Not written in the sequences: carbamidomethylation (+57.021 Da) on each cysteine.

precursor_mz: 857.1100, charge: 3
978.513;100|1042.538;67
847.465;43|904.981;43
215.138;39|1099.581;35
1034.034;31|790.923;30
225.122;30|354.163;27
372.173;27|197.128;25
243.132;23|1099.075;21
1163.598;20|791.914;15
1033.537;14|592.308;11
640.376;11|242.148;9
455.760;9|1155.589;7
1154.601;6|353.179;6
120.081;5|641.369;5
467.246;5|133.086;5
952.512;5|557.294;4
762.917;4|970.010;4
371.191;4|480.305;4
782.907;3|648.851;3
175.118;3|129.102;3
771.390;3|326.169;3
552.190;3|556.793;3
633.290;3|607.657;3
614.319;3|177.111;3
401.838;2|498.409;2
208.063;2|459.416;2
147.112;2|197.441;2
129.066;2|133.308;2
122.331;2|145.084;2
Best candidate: ELELQFDLGNLLASDRNPPTGLR via the M+1 peak (90%)
Explained intensity: 84%
Protein: Ribosome biogenesis regulatory protein homolog (RRS1, Q15050)
Location: 29-51
Species: Homo sapiens
Order taken from the database: E1-L2, G9-L11, S14-D15, R16-N17, P18-L22
Assignments:
imm. F 120.081
y1 175.118
a2 215.138
b2-H2O 225.122
LQ internal 242.148
b2 243.132
PPTG internal 353.179
b3-H2O 354.163
ELQ internal 371.191
b3 372.173
y8++ 455.760
b4-H2O 467.246
y10++ 556.793
y10++ isotope 557.294
y11++ 592.308
y6 640.376
y12++ 648.851
y15++ 790.923
y16++ 847.465
y17++ 904.981
y18-NH3++ 970.010
y18++ 978.513
y19-H2O++ 1033.537
y19-NH3++ 1034.034
y19++ 1042.538
y20++ 1099.075
y20++ isotope 1099.581
y21-H2O++ 1154.601
y21++ 1163.598

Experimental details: Sampled organism(s): Homo sapiens. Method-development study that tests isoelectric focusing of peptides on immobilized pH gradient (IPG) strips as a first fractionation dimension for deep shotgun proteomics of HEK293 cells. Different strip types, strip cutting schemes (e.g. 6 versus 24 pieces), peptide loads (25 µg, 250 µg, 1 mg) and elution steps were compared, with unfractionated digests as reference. Experimental condition: run type: fraction series; strain: HEK293; material: cells; dose: 1 mg peptide; fraction: 02. The digestion used trypsin. Peptides were fragmented with HCD.